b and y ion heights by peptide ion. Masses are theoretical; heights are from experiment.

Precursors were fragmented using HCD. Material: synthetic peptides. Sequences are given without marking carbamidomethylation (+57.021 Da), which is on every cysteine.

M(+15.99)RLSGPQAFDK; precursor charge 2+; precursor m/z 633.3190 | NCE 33
147.113: 80 [y1]
262.140: 100 [y2]
304.144: 7 [b2]
329.671: 6 [b6++]
393.700: 37 [b7++]
409.208: 58 [y3]
417.228: 6 [b3]
429.219: 26 [b8++]
480.245: 36 [y4]
504.260: 12 [b4]
559.801: 2 [y10++]
560.266: 2 [b10++]
561.281: 40 [b5]
658.334: 2 [b6]
705.357: 9 [y6]
762.378: 12 [y7]
786.393: 38 [b7]
849.410: 14 [y8]
857.430: 52 [b8]
962.494: 14 [y9]
1004.498: 24 [b9]
1119.525: 30 [b10]

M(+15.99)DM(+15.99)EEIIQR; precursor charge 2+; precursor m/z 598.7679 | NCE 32
175.119: 48 [y1]
263.070: 43 [b2]
303.178: 70 [y2]
410.105: 24 [b3]
416.262: 100 [y3]
467.737: 9 [y7++]
525.250: 5 [y8++]
529.346: 77 [y4]
539.148: 13 [b4]
658.388: 69 [y5]
668.190: 18 [b5]
781.274: 8 [b6]
787.431: 85 [y6]
894.358: 1 [b7]
934.466: 26 [y7]
1049.493: 20 [y8]

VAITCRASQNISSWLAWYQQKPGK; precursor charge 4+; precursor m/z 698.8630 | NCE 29
147.113: 40 [y1]
171.113: 90 [b2]
284.197: 18 [b3]
301.187: 80 [y3]
385.245: 13 [b4]
429.282: 21 [y4]
517.775: 21 [y8++]
551.277: 22 [b10++]
553.293: 21 [y9++]
607.819: 24 [b11++]
609.835: 13 [y10++]
645.336: 25 [y16+++]
685.399: 21 [y6]
694.851: 18 [b13++]
702.875: 13 [y11++]
746.391: 26 [y12++]
789.907: 46 [y13++]
803.402: 37 [y20+++]
831.422: 32 [b21+++]
837.085: 75 [y21+++]
844.433: 18 [b15++]
846.449: 48 [y14++]
848.462: 87 [y7]
859.445: 38 [b8]
874.780: 100 [y22+++]
898.459: 73 [y23+++]
903.470: 23 [y15++]
1034.542: 47 [y8]
1101.547: 21 [b10]
1105.579: 64 [y9]
1404.742: 12 [y11]

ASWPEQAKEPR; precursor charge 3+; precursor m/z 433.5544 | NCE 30
159.076: 7 [b2]
175.119: 3 [y1]
272.172: 42 [y2]
300.677: 1 [y5++]
364.706: 4 [y6++]
401.214: 5 [y3]
429.227: 7 [y7++]
477.754: 100 [y8++]
529.309: 8 [y4]
562.772: 4 [b10++]
570.793: 10 [y9++]
600.346: 13 [y5]
614.309: 2 [y10++]
728.405: 17 [y6]
857.448: 11 [y7]
954.500: 10 [y8]

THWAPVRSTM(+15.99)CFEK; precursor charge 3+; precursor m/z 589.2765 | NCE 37
147.113: 30 [y1]
213.100: 5 [b3++]
239.114: 100 [b2]
276.155: 11 [y2]
423.224: 7 [y3]
425.193: 20 [b3]
468.246: 2 [b8++]
496.230: 6 [b4]
518.770: 2 [b9++]
583.254: 5 [y4]
587.273: 1 [y9++]
592.287: 2 [b10++]
635.800: 12 [y10++]
671.318: 14 [y11++]
692.352: 1 [b6]
764.358: 13 [y12++]
918.370: 1 [y7]
1270.592: 6 [y10]

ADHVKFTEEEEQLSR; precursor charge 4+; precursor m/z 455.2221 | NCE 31
175.119: 31 [y1]
187.071: 1 [b2]
188.121: 5 [y3++]
262.151: 100 [y2]
324.130: 25 [b3]
375.235: 78 [y3]
400.208: 2 [b7++]
423.199: 17 [b4]
464.730: 8 [b8++]
503.294: 24 [y4]
529.251: 14 [b9++]
551.294: 5 [b5]
593.772: 20 [b10++]
632.336: 4 [y5]
658.294: 14 [b11++]
698.362: 6 [b6]
799.410: 4 [b7]
928.452: 7 [b8]
1057.495: 4 [b9]
1186.537: 4 [b10]
1315.580: 2 [b11]

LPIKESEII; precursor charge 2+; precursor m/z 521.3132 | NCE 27
132.102: 44 [y1]
211.144: 16 [b2]
245.186: 33 [y2]
399.224: 21 [b7++]
455.766: 19 [b8++]
464.771: 100 [y8++]
718.398: 13 [y6]
797.440: 96 [b7]
831.482: 22 [y7]
910.524: 57 [b8]
928.535: 32 [y8]

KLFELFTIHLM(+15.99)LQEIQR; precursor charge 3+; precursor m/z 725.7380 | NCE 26
175.119: 9 [y1]
242.186: 17 [b2]
303.178: 2 [y2]
389.255: 7 [b3]
416.262: 7 [y3]
518.297: 3 [b4]
523.787: 3 [y8++]
545.304: 6 [y4]
565.324: 15 [b9++]
592.316: 16 [y9++]
621.866: 7 [b10++]
631.381: 5 [b5]
648.858: 5 [y10++]
673.363: 9 [y5]
695.384: 11 [b11++]
699.382: 14 [y11++]
751.926: 7 [b12++]
772.916: 21 [y12++]
778.450: 3 [b6]
786.447: 12 [y6]
815.955: 2 [b13++]
829.458: 26 [y13++]
879.497: 3 [b7]
880.476: 7 [b14++]
893.980: 24 [y14++]
933.482: 13 [y7]
967.514: 100 [y15++]
1024.056: 49 [y16++]
1046.566: 11 [y8]
1183.625: 7 [y9]

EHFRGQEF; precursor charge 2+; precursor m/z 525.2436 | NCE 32
166.086: 35 [y1]
267.109: 40 [b2]
295.129: 3 [y2]
314.154: 4 [b5++]
378.183: 20 [b6++]
414.177: 5 [b3]
442.704: 15 [b7++]
460.722: 44 [y7++]
570.278: 4 [b4]
627.300: 5 [b5]
636.310: 26 [y5]
755.358: 15 [b6]
783.378: 100 [y6]
884.401: 14 [b7]
920.437: 5 [y7]

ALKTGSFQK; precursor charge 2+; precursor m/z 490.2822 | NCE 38
147.113: 100 [y1]
185.128: 12 [b2]
275.171: 17 [y2]
509.272: 9 [y4]
566.293: 19 [y5]
667.341: 47 [y6]
795.436: 23 [y7]

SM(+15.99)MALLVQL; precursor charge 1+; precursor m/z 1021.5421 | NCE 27
235.075: 10 [b2]
260.160: 13 [y2]
366.115: 27 [b3]
437.152: 66 [b4]
550.236: 100 [b5]
663.320: 89 [b6]
762.389: 53 [b7]
890.447: 10 [b8]

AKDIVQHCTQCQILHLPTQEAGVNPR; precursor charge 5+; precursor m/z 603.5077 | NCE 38
175.119: 20 [y1]
200.139: 15 [b2]
272.172: 27 [y2]
315.166: 12 [b3]
328.192: 2 [b6++]
386.215: 41 [y3]
428.250: 6 [b4]
476.737: 3 [b8++]
485.283: 17 [y4]
527.261: 2 [b9++]
527.319: 2 [b5]
542.305: 100 [y5]
591.290: 7 [b10++]
611.635: 9 [b15+++]
613.342: 41 [y6]
649.329: 2 [b16+++]
655.377: 2 [b6]
671.306: 3 [b11++]
735.335: 12 [b12++]
742.384: 20 [y7]
791.877: 11 [b13++]
848.419: 9 [b14++]
916.948: 9 [b15++]
973.490: 6 [b16++]
1068.543: 2 [y10]
1695.831: 2 [b14]